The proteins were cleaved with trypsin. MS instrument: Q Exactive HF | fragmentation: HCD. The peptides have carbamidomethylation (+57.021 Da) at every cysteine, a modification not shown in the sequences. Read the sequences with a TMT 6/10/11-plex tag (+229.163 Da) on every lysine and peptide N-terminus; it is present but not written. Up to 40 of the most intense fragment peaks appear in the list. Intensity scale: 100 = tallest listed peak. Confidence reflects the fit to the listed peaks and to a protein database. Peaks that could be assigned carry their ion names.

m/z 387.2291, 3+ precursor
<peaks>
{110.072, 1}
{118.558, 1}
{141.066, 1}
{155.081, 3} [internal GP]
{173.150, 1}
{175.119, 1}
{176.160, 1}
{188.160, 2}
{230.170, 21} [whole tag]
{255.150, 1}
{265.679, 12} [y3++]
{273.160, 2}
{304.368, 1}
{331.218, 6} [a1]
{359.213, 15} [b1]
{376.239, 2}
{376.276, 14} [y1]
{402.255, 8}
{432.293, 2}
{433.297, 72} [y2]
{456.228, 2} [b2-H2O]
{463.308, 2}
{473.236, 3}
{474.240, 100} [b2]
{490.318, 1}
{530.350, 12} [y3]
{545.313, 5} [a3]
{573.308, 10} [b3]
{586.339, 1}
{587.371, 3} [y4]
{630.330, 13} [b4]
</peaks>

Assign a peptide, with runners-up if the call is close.
EDVGPGK
Estimated confidence: 99%
Competing matches: none found

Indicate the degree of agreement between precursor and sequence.
Calculated m/z: 387.2290; error: +0.4 ppm.

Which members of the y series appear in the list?
y1, y2, y3 and y4.

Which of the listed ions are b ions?
b1, b2, b3 and b4.

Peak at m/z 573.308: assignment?
m/z 573.308 is labelled b3, which refers to the first 3 residues (EDV), charge 1+.